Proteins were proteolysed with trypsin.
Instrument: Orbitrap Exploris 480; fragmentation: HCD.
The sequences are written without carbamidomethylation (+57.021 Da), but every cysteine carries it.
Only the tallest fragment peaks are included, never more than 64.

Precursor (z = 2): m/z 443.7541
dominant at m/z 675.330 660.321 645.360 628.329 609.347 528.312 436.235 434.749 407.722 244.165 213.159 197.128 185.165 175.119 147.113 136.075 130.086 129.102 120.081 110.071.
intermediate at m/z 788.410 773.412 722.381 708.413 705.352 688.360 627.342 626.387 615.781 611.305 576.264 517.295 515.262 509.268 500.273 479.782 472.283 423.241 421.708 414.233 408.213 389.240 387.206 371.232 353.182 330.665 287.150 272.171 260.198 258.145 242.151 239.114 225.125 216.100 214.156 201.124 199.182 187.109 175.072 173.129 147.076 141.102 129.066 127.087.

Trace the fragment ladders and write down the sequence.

Since the precursor at m/z 443.7541 has charge 2+, its neutral mass is 885.494 Da.

Reading the y ions from the C-terminus, with water plus a proton (19.018) as the start:
y1 147.113: +128.095 = K
y2 260.198: +113.085 = L/I
y3 389.240: +129.042 = E
y4 517.295: +128.055 = Q
y5 645.360: +128.065 = Q
Beyond the last y ion, up to the whole peptide (MH+): 241.14 = a mass that would fit L/I + Q

The steps fix {241.14}QQELK, where a mass stands for residues that they leave open. L is written for L/I.

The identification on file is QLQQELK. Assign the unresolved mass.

QL accounts for the 241.14 gap (calc. 241.143).
Whole peptide: calculated 885.492 Da, measured 885.494.

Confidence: 0.99
Identified fragments:
129.102 → y1-H2O
130.086 → y1-NH3
147.113 → y1
214.156 → a2
225.125 → b2-NH3
242.151 → b2
260.198 → y2
353.182 → b3-NH3
371.232 → y3-H2O
389.240 → y3
434.749 → parent-H2O++
500.273 → y4-NH3
517.295 → y4
627.342 → y5-H2O
628.329 → y5-NH3
645.360 → y5
722.381 → b6-H2O